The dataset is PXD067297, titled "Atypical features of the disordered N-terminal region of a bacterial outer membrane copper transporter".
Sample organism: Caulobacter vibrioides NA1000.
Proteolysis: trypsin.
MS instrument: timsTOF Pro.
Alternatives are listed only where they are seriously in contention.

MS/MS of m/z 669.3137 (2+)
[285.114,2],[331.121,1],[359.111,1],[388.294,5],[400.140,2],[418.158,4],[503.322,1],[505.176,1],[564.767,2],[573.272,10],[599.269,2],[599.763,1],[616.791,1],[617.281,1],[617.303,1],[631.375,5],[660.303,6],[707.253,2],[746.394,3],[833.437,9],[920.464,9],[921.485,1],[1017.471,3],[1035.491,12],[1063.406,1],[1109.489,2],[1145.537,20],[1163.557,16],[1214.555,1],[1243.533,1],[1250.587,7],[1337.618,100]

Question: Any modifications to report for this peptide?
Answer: No, none.

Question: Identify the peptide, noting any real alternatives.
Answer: SSQDSSDQDLKK
Conf.: 0.99

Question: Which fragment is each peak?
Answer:
285.114: b3-H2O
388.294: y3
400.140: b4-H2O
418.158: b4
503.322: y4
573.272: y10-H2O^2
616.791: y11-H2O^2
617.281: y11-NH3^2
631.375: y5
660.303: p-H2O^2
707.253: b7
746.394: y6
833.437: y7
920.464: y8
1017.471: y9-H2O
1035.491: y9
1063.406: b10
1145.537: y10-H2O
1163.557: y10
1250.587: y11
1337.618: p

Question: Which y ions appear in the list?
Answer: y3, y4, y5, y6, y7, y8, y9, y10 and y11.

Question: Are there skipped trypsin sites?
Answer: The sequence shows 1: after K11.